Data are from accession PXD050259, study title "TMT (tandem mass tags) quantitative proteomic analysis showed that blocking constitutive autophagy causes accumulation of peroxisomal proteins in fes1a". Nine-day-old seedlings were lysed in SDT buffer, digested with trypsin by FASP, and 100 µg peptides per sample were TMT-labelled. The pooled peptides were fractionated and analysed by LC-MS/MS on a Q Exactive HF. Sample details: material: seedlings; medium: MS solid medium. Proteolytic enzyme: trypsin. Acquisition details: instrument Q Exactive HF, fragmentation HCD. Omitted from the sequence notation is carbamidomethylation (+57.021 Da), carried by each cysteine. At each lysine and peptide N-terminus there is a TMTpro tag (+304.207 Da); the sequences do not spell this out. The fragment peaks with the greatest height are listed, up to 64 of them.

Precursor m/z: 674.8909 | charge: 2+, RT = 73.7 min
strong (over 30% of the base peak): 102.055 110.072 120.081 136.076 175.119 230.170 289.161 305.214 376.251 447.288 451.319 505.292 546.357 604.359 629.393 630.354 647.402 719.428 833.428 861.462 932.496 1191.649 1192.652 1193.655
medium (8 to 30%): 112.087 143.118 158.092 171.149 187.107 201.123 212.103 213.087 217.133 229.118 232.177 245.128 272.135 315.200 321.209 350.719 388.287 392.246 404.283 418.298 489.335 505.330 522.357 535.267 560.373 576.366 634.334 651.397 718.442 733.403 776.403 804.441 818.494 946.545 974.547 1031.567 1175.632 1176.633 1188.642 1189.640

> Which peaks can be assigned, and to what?
175.119,y1 +R
289.161,y2 +N
630.354,y5 +VLE
392.246,b1 +S
505.330,b2 +L
719.428,b4 +VD
818.494,b5 +V
158.092,y1-NH3
272.135,y2-NH3
102.055,immonium E
112.087,immonium R-NH3
305.214,cleaved tag

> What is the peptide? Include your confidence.
SLVDVLENR (very high)

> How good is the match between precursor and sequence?
The calculated m/z equals 674.8914; accordingly, the error equals -0.8 ppm.